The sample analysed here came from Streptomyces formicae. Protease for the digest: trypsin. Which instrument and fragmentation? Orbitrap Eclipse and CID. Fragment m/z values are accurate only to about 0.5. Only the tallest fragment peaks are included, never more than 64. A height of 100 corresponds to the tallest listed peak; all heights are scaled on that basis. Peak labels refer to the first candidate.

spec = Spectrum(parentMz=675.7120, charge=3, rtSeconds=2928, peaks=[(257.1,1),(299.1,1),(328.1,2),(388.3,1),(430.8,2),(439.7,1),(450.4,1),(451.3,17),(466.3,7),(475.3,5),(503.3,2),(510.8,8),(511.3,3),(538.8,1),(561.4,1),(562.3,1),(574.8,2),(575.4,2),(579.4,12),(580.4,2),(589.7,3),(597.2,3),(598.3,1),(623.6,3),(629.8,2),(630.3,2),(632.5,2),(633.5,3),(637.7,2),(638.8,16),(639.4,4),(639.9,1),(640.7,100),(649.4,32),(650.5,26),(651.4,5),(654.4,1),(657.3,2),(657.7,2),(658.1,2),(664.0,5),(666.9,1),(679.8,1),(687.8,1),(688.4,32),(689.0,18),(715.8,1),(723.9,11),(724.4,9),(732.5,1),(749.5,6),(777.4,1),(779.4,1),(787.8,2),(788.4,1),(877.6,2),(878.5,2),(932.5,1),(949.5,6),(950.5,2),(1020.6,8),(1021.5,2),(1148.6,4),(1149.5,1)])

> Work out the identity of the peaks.
451.3 = y1 | 579.4 = y2 | 650.5 = y3 | 749.5 = y4 | 878.5 = b6 | 949.5 = b7 | 475.3 = b7^2 | 1020.6 = b8 | 510.8 = b8^2 | 1148.6 = b9 | 638.8 = b10^2 | 688.4 = b11^2 | 723.9 = b12^2 | 633.5 = y3-NH3 | 466.3 = b7-H2O^2 | 580.4 = y2 isotope | 651.4 = y3 isotope | 950.5 = b7 isotope | 1021.5 = b8 isotope | 1149.5 = b9 isotope

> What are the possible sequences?
[+304.2071]-TAADNTAAQQVAQK[+304.2071]
Posterior probability: 99%
Close rivals: none

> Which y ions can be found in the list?
y1, y2, y3 and y4.